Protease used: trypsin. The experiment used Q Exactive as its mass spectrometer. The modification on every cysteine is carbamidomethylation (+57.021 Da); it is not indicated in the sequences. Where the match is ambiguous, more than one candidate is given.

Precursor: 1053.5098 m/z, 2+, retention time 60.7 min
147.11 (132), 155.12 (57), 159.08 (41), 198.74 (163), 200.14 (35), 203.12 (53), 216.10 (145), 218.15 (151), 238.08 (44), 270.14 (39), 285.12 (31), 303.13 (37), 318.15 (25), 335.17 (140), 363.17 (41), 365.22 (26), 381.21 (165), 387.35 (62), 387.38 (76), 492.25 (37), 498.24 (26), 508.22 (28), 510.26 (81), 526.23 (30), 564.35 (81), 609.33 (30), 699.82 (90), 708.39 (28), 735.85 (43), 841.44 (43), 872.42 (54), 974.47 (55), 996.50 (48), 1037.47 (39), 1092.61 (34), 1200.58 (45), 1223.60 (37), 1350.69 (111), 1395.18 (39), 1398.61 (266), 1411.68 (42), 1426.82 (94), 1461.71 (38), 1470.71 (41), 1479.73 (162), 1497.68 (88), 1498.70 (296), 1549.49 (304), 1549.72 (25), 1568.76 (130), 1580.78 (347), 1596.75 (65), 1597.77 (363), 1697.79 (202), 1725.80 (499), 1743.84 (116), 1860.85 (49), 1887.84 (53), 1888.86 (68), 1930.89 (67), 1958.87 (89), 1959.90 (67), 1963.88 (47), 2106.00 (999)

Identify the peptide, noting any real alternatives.
TGGFYTEEEIRDVVEYAK 99%

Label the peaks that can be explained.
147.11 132 y1
155.12 57 ?
159.08 41 b2
198.74 163 ?
200.14 35 y2-H2O
203.12 53 ?
216.10 145 b3
218.15 151 y2
238.08 44 ?
270.14 39 ?
285.12 31 ?
303.13 37 ?
318.15 25 ?
335.17 140 a4
363.17 41 b4
365.22 26 ?
381.21 165 y3
387.35 62 ?
387.38 76 ?
492.25 37 y4-H2O
498.24 26 a5
508.22 28 b5-H2O
510.26 81 y4
526.23 30 b5
564.35 81 ?
609.33 30 y5
699.82 90 b12²⁺
708.39 28 y6
735.85 43 ?
841.44 43 ?
872.42 54 y14²⁺
974.47 55 y16²⁺
996.50 48 ?
1037.47 39 ?
1092.61 34 y9
1200.58 45 ?
1223.60 37 ?
1350.69 111 y11
1395.18 39 ?
1398.61 266 b12
1411.68 42 ?
1426.82 94 ?
1461.71 38 y12-H2O
1470.71 41 ?
1479.73 162 y12
1497.68 88 b13
1498.70 296 ?
1549.49 304 ?
1549.72 25 ?
1568.76 130 a14
1580.78 347 y13
1596.75 65 b14
1597.77 363 ?
1697.79 202 a15
1725.80 499 b15
1743.84 116 y14
1860.85 49 ?
1887.84 53 ?
1888.86 68 b16
1930.89 67 y16-NH3
1958.87 89 ?
1959.90 67 b17
1963.88 47 ?
2106.00 999 p

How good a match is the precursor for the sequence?
m/z calculated: 1053.5049. Resulting error: +4.6 ppm.

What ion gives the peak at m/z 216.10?
That's b3 at m/z 216.10, in other words the first 3 residues (TGG), charge 1+.

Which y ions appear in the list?
y1, y2, y3, y4, y5, y6, y9, y11, y12, y13, y14 and y16.

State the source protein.
beta-N-acetylhexosaminidase (FUT82_07365, A0A0B7GSA8, Treponema phagedenis), residues 220 to 237.